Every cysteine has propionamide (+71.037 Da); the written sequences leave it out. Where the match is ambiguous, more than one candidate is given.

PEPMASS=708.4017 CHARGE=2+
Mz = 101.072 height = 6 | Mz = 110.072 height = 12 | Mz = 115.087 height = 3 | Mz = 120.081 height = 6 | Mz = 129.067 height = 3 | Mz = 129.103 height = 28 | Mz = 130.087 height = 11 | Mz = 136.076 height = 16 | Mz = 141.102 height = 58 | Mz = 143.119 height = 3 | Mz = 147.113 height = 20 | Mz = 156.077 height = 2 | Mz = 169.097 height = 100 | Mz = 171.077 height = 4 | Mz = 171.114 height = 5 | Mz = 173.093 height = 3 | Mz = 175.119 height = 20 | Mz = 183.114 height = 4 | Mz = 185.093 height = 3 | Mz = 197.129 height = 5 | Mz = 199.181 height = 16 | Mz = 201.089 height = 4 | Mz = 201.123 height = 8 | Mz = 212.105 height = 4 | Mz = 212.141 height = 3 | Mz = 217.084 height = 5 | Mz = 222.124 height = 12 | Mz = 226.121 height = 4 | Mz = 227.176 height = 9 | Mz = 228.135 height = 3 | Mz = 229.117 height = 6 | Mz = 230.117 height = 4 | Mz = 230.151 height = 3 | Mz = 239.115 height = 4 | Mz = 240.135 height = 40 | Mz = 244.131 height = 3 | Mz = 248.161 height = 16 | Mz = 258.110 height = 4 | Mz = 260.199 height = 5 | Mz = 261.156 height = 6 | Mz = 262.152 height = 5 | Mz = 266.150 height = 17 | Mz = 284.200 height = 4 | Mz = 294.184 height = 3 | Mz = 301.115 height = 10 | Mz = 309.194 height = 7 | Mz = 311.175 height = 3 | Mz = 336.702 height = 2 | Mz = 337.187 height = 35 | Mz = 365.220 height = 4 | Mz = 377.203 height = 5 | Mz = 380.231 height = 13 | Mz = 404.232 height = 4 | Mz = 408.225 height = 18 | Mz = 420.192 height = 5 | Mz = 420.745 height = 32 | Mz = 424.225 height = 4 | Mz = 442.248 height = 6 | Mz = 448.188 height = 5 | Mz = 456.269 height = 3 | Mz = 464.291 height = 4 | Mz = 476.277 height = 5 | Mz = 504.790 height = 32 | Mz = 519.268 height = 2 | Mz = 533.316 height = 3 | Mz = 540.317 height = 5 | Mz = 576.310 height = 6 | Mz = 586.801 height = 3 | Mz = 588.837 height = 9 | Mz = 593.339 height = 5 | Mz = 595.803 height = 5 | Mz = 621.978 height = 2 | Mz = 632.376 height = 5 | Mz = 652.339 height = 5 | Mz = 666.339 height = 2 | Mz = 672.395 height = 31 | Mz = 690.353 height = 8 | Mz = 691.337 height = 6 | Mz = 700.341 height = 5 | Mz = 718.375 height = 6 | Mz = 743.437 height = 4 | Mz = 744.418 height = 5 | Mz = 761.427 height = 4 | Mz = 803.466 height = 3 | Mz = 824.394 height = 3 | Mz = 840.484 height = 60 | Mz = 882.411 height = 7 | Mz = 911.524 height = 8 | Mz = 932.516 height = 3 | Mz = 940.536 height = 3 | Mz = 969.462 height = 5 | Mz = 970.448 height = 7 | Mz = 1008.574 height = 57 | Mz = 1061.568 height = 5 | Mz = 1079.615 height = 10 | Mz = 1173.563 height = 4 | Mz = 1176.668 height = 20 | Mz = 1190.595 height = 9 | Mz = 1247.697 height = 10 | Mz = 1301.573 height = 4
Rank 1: APAPAPAPAPVVETK (confidence 99%)
PTMs: none; Molecular formula: C65H106N16O19; Calculated mass: 1414.7820 Da; Mass error: +4.8 ppm; Intensity explained: 68%; Bond coverage: 12 of 14; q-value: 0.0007; Stretches of unproven order: A1-P2, P10-V11
Interpreted peaks: 129.103 is y1-H2O; 130.087 is y1-NH3; 141.102 is a2; 147.113 is y1; 169.097 is b2; 197.129 is int. PV; 201.123 is int. VE-CO; 212.141 is a3; 222.124 is b3-H2O; 229.117 is int. VE; 230.151 is y2-H2O; 240.135 is b3; 248.161 is y2; 266.150 is int. PAP; 309.194 is a4; 337.187 is b4; 365.220 is int. PAPV; 377.203 is y3; 380.231 is a5; 408.225 is b5; 420.745 is y8++; 456.269 is y9++; 464.291 is int. PAPVV; 476.277 is y4; 504.790 is y10++; 540.317 is y11++; 576.310 is b7; 588.837 is y12++; 672.395 is y6; 743.437 is y7; 840.484 is y8; 911.524 is y9; 940.536 is b11; 1008.574 is y10; 1079.615 is y11; 1176.668 is y12; 1247.697 is y13

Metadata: Cleaved with trypsin. Measurements were performed with Q Exactive as the instrument.